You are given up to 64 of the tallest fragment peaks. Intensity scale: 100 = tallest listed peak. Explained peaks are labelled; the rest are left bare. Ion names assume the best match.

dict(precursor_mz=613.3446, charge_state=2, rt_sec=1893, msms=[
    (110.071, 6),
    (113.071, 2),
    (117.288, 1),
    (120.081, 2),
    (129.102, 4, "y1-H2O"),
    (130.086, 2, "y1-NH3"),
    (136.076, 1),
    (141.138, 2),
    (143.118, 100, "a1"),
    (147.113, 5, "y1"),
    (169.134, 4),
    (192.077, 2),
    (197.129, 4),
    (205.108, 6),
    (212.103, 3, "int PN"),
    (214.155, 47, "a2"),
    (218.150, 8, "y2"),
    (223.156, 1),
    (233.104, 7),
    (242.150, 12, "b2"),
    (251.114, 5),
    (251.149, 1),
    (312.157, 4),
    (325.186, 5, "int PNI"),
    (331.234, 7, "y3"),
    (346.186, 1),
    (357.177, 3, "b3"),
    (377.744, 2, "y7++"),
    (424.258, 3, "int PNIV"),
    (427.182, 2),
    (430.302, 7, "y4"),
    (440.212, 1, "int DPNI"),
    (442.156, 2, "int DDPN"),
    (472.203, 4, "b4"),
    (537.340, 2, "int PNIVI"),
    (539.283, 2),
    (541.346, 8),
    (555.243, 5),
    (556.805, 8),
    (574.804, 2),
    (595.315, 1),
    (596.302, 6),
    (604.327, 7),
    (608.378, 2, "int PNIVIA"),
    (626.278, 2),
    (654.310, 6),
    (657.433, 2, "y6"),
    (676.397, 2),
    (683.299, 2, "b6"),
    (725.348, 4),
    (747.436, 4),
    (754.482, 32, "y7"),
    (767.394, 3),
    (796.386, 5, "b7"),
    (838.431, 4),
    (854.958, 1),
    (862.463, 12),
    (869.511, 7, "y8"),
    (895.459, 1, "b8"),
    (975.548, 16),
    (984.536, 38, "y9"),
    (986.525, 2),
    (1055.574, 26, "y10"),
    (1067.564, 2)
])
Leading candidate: (cam)-LADDPNIVIAK
Match confidence: 65%
Other contenders: anything else [35%]
Precursor neutral mass: 1224.675 Da

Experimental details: The analysed material came from Scophthalmus maximus. The peptides come from proteins digested with trypsin. Acquisition: HCD on Q Exactive HF.